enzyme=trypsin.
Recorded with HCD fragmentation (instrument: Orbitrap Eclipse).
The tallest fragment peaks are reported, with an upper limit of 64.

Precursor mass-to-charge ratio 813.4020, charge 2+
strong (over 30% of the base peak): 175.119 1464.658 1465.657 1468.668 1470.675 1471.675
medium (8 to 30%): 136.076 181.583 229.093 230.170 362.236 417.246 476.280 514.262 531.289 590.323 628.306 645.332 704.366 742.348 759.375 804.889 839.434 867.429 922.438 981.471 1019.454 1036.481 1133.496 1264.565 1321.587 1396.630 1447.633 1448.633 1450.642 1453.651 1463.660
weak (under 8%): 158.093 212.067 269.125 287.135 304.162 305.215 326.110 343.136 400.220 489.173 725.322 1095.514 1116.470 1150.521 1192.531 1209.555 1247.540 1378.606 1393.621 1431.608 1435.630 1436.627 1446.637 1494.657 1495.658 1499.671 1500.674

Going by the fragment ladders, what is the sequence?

Precursor at m/z 813.4020 and 2+, hence neutral mass 1624.789 Da.

From the C-terminus, the y series, with water plus one proton (19.018) as its origin:
y1 175.119: +156.101 = R
y2 304.162: +129.043 = E
y3 417.246: +113.084 = L/I
y4 531.289: +114.043 = N
y5 645.332: +114.043 = N
y6 759.375: +114.043 = N
y7 922.438: +163.063 = Y
y8 1036.481: +114.043 = N
y9 1150.521: +114.040 = N
y10 1264.565: +114.044 = N
The last y ion falls 361.23 short of MH+, which corresponds to G with the terminal +304.21

b ladder (N-terminus first), start = proton (1.007):
b1 362.236: +361.229 = G with the terminal +304.21
b2 476.280: +114.044 = N
b3 590.323: +114.043 = N
b4 704.366: +114.043 = N
b5 867.429: +163.063 = Y
b6 981.471: +114.042 = N
b7 1095.514: +114.043 = N
b8 1209.555: +114.041 = N
(MH+ - H2O) less the final b ion: 398.23 = a stretch of undetermined residues

For the matched peptide, [+304.2071]-GNNNYNNNLER, the calculated mass is 1624.788 Da. The mass differences alone cannot distinguish L from I.

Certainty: 99%
Annotation:
m/z 175.119: y1
m/z 704.366: b4
m/z 804.889: precursor-NH3 2+
m/z 867.429: b5
m/z 514.262: y4-NH3
m/z 922.438: y7
m/z 590.323: b3
m/z 136.076: imm(Y)
m/z 742.348: y6-NH3
m/z 759.375: y6
m/z 531.289: y4
m/z 645.332: y5
m/z 1036.481: y8
m/z 628.306: y5-NH3
m/z 476.280: b2
m/z 362.236: b1
m/z 1019.454: y8-NH3
m/z 981.471: b6
m/z 417.246: y3
m/z 1133.496: y9-NH3
m/z 839.434: a5
m/z 1264.565: y10
m/z 1150.521: y9
m/z 305.215: tag ion
m/z 158.093: y1-NH3
m/z 1247.540: y10-NH3
m/z 287.135: y2-NH3
m/z 304.162: y2
m/z 343.136: internal-NNN
m/z 1209.555: b8
m/z 1095.514: b7
m/z 1192.531: b8-NH3
m/z 400.220: y3-NH3